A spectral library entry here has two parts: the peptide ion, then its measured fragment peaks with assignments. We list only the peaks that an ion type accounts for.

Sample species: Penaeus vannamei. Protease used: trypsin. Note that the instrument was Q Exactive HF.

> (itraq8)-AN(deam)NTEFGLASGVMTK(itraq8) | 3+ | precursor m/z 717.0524
mz 305.21, rel 16, assignment cleaved tag
mz 376.25, rel 15, assignment b1
mz 451.32, rel 48, assignment y1
mz 491.27, rel 21, assignment b2
mz 552.36, rel 50, assignment y2
mz 665.39, rel 7, assignment y3-H2O
mz 683.40, rel 56, assignment y3
mz 706.36, rel 8, assignment b4
mz 782.47, rel 11, assignment y4
mz 835.41, rel 50, assignment b5
mz 839.49, rel 20, assignment y5
mz 926.53, rel 17, assignment y6
mz 982.48, rel 18, assignment b6
mz 997.56, rel 11, assignment y7
mz 1021.49, rel 8, assignment b7-H2O
mz 1039.50, rel 100, assignment b7
mz 1152.59, rel 20, assignment b8
mz 1223.62, rel 6, assignment b9
Assignment confidence: probable

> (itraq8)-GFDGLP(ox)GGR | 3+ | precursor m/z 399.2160
mz 112.09, rel 5, assignment Imm-R-NH3
mz 143.08, rel 4, assignment internal P(ox)G-CO
mz 158.09, rel 8, assignment y1-NH3
mz 171.08, rel 6, assignment internal P(ox)G
mz 175.12, rel 23, assignment y1
mz 201.61, rel 43, assignment y4++
mz 215.12, rel 3, assignment y2-NH3
mz 228.10, rel 5, assignment internal P(ox)GG
mz 232.14, rel 4, assignment y2
mz 263.10, rel 3, assignment internal FD
mz 272.14, rel 4, assignment y3-NH3
mz 289.16, rel 20, assignment y3
mz 320.12, rel 4, assignment internal FDG
mz 362.23, rel 37, assignment b1
mz 384.20, rel 4, assignment y4-H2O
mz 385.18, rel 14, assignment y4-NH3
mz 402.21, rel 100, assignment y4
mz 481.31, rel 9, assignment a2
mz 509.30, rel 12, assignment b2
mz 572.32, rel 7, assignment y6
mz 624.33, rel 19, assignment b3
mz 653.35, rel 3, assignment a4
mz 681.35, rel 43, assignment b4
Assignment confidence: probable

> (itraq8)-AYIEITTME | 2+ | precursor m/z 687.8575
mz 102.06, rel 18, assignment Imm-E
mz 104.05, rel 40, assignment Imm-M
mz 136.08, rel 15, assignment Imm-Y
mz 148.06, rel 22, assignment y1
mz 279.10, rel 30, assignment y2
mz 305.21, rel 12, assignment cleaved tag
mz 376.24, rel 32, assignment b1
mz 511.31, rel 7, assignment a2
mz 539.31, rel 51, assignment b2
mz 652.39, rel 41, assignment b3
mz 781.43, rel 100, assignment b4
mz 894.52, rel 21, assignment b5
mz 977.56, rel 15, assignment b6-H2O
mz 1078.60, rel 8, assignment b7-H2O
Assignment confidence: secure

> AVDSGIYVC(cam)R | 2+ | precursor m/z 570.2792
mz 136.08, rel 32, assignment Imm-Y
mz 143.12, rel 100, assignment a2
mz 171.11, rel 29, assignment b2
mz 175.12, rel 49, assignment y1
mz 286.14, rel 9, assignment b3
mz 318.12, rel 15, assignment y2-NH3
mz 335.15, rel 9, assignment y2
mz 597.28, rel 39, assignment y4
mz 710.36, rel 12, assignment y5
mz 767.38, rel 23, assignment y6
mz 854.42, rel 28, assignment y7
mz 969.44, rel 55, assignment y8
Assignment confidence: secure